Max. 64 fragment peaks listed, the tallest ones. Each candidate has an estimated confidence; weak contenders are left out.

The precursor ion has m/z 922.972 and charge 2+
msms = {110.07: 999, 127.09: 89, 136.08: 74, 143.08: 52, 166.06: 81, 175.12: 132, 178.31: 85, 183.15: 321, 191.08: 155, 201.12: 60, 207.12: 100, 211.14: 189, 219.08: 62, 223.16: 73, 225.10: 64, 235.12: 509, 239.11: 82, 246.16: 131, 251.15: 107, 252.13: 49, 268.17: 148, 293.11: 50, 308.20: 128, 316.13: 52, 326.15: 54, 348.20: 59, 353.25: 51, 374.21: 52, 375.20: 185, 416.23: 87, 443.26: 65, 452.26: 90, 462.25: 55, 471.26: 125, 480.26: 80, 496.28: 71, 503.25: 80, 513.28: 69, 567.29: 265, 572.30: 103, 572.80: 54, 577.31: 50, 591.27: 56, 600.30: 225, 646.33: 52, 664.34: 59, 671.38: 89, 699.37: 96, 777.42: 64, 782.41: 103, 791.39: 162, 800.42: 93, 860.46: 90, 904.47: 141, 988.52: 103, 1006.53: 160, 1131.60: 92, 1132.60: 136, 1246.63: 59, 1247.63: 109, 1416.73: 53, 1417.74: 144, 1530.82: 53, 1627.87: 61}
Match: M(+15.99)APLGLDNLITVTDEAR
Match confidence: confident, 99%
Modifications: oxidation on M1 | Formula: C78H133N21O28S | Theoretical neutral mass: 1843.9350 Da | Share of listed intensity explained: 18% | From protein: Class II aldolase/adducin N-terminal domain-containing protein (O3P69_017612, A0AAW0TXE0) | Location: 321-337 | Precursor neutral mass: 1843.929 Da | Residues whose order the peaks leave open: M1-A2, G5-L6, N8-L9, T11-V12, T13-D14
Peaks accounted for:
| m/z | ion |
|---|---|
| 175.12 | y1 |
| 191.08 | a2 |
| 219.08 | b2 |
| 246.16 | y2 |
| 252.13 | b3-CH4SO |
| 316.13 | b3 |
| 375.20 | y3 |
| 591.27 | y5 |
| 791.39 | y7 |
| 904.47 | y8 |
| 1131.60 | y10 |
| 1246.63 | y11 |
| 1416.73 | y13 |

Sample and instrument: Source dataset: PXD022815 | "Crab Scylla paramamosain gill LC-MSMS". The analysed material came from Scylla paramamosain. Proteins were subjected to digestion with trypsin. Setup: Orbitrap Fusion Lumos, HCD.